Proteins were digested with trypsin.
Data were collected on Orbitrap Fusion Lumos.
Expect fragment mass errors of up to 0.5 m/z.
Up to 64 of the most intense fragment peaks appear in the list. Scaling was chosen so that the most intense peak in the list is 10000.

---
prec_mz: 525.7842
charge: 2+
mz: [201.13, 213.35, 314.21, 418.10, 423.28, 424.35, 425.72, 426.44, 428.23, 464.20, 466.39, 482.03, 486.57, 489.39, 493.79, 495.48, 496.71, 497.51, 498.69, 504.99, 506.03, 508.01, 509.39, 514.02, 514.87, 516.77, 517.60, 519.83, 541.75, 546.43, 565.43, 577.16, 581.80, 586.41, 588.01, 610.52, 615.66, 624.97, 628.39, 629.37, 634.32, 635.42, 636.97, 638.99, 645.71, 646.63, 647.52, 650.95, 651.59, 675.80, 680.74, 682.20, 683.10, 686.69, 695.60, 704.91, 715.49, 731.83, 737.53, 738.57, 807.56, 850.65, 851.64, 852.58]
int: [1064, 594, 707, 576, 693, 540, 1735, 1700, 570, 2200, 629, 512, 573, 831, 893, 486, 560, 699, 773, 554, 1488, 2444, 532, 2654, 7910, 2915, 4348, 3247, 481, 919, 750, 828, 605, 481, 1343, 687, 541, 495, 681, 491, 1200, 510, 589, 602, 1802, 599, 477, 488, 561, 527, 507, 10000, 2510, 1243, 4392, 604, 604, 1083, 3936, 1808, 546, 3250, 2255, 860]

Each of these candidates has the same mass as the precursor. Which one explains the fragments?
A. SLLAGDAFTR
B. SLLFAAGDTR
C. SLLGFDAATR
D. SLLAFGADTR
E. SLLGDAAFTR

E

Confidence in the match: 0.99
Peak identities:
ion	m/z
y3	423.28
y5	565.43
y7	737.53
y8	850.65
y8++	425.72
b2	201.13
b3	314.21
b7	628.39
b7-H2O	610.52
parent-H2O++	516.77
y7 13C	738.57
y8 13C	851.64